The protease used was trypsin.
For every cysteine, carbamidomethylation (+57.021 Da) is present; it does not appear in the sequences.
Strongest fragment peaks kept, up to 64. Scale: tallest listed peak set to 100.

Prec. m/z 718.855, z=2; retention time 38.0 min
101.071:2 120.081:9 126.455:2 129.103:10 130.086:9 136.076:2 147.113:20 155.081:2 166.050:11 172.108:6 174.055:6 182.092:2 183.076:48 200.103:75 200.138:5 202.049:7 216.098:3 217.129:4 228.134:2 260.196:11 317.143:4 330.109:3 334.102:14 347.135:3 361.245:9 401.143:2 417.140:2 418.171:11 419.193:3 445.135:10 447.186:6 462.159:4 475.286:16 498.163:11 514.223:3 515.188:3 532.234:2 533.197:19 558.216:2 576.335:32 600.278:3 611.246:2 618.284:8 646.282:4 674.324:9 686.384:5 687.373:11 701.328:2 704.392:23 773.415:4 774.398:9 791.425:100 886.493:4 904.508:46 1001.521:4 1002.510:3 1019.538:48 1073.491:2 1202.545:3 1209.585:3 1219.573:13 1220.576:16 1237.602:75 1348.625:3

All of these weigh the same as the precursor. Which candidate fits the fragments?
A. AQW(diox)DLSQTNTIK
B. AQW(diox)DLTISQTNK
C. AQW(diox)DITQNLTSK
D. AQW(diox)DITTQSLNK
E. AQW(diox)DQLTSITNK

It is A, AQW(diox)DLSQTNTIK. b and y ions matched in the spectrum: 14 for A, 9 for B, 9 for C, 9 for D and 8 for E.

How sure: very likely
Ions assigned: 147.113 y1; 260.196 y2; 361.245 y3; 475.286 y4; 576.335 y5; 704.392 y6; 791.425 y7; 904.508 y8; 1019.538 y9; 1237.602 y10; 200.103 b2; 418.171 b3; 533.197 b4; 646.282 b5; 129.103 y1-18; 130.086 y1-17; 686.384 y6-18; 773.415 y7-18; 774.398 y7-17; 886.493 y8-18; 1001.521 y9-18; 1002.510 y9-17; 1220.576 y10-17; 1348.625 y11-17; 674.324 y11-18^2+; 182.092 b2-18; 183.076 b2-17; 401.143 b3-17; 515.188 b4-18; 172.108 a2; 618.284 a5; 216.098 internal SQ; 317.143 internal SQT; 334.102 internal W(diox)D; 347.135 internal QW(diox); 447.186 internal W(diox)DL; 462.159 internal QW(diox)D; 101.071 immonium Q